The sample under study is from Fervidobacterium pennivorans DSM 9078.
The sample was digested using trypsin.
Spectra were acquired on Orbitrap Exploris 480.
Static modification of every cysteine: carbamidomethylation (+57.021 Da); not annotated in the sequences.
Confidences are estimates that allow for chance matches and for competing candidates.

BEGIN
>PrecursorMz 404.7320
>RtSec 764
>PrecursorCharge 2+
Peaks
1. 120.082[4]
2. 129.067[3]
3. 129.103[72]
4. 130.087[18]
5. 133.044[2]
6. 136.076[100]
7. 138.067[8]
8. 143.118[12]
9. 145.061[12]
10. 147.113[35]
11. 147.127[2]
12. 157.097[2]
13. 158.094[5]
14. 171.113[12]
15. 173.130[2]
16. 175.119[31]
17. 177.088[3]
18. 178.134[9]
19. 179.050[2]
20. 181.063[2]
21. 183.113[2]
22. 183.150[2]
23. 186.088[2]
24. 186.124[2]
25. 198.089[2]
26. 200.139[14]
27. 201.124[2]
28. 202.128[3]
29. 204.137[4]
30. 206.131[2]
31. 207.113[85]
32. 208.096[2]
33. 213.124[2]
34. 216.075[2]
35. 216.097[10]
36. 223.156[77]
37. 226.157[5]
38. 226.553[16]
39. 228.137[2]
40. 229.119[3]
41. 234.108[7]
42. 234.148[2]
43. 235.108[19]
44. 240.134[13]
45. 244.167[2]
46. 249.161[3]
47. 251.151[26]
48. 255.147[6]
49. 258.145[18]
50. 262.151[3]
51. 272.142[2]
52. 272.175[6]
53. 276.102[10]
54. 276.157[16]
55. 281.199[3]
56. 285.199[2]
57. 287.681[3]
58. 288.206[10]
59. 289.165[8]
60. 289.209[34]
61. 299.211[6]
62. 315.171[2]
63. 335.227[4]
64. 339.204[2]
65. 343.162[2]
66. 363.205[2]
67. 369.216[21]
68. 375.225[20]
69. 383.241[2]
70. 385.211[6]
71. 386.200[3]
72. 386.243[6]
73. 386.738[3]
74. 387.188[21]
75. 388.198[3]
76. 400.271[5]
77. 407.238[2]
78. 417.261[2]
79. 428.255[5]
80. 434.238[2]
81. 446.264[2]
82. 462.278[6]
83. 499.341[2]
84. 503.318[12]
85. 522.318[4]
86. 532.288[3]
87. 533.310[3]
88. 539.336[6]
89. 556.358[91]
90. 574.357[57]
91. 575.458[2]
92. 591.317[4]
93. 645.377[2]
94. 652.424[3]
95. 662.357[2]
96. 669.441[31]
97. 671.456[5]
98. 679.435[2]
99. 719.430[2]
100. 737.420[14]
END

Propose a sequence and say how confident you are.
AYAKVEK - 99%

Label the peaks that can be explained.
147.113 -> y1+, 276.157 -> y2+, 375.225 -> y3+, 503.318 -> y4+, 574.357 -> y5+, 287.681 -> y5++, 737.420 -> y6+, 369.216 -> y6++, 235.108 -> b2+, 434.238 -> b4+, 533.310 -> b5+, 662.357 -> b6+, 129.103 -> y1-H2O+, 130.087 -> y1-NH3+, 258.145 -> y2-H2O+, 207.113 -> a2+, 299.211 -> AKV internal, 363.205 -> YAK internal, 136.076 -> imm(Y)

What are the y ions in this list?
y1, y2, y3, y4, y5 and y6.

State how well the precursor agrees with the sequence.
Against the calculated m/z of 404.7318, the error is +0.5 ppm.

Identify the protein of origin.
Serine-pyruvate aminotransferase/archaeal aspartate aminotransferase (Ferpe_0342, H9UAE0), residues 208 to 214.

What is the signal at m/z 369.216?
The ion observed at m/z 369.216 is y6++. It represents the last 6 residues (YAKVEK), charge 2+.